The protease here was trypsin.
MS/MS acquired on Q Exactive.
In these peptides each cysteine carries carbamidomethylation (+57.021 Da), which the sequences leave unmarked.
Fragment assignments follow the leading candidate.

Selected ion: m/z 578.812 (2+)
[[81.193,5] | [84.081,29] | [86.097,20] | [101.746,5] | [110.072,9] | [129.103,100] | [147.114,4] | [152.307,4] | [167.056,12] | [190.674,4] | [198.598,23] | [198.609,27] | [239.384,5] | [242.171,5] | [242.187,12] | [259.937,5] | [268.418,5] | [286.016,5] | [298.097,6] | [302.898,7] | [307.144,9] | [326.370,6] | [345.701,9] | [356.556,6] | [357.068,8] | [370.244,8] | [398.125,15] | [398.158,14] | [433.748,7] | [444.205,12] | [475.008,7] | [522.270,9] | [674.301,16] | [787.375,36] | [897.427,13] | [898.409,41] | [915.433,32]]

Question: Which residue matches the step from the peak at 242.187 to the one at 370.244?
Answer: Gap of 128.057 observed, consistent with residue mass 128.059 for glutamine (Q).

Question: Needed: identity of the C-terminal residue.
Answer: Lysine [K].

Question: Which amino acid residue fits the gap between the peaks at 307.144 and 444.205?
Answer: A difference of 137.061 is observed; it matches histidine (H), residue mass 137.059.

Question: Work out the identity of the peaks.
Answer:
- y1+ +K, 147.114
- y2+ +C, 307.144
- y3+ +H, 444.205
- y5+ +TE, 674.301
- y6+ +L, 787.375
- y7+ +Q, 915.433
- y8++ +K, 522.270
- b2+ +IK, 242.187
- b3+ +Q, 370.244
- b4++ +L, 242.171
- y1-H2O+, 129.103
- y7-H2O+, 897.427
- y7-NH3+, 898.409
- internal HC, 298.097
- Imm-K-NH3, 84.081
- Imm-L/I, 86.097
- Imm-H, 110.072

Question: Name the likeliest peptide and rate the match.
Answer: IKQLTEHCK
Confidence: 0.99

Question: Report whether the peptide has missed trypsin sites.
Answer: 1 missed, following K2.

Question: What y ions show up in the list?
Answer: y1, y2, y3, y5, y6, y7 and y8.

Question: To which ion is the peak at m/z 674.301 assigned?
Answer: You are looking at y5+ at m/z 674.301, which corresponds to the last 5 residues (TEHCK), charge 1+.

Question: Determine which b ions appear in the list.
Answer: b2, b3 and b4.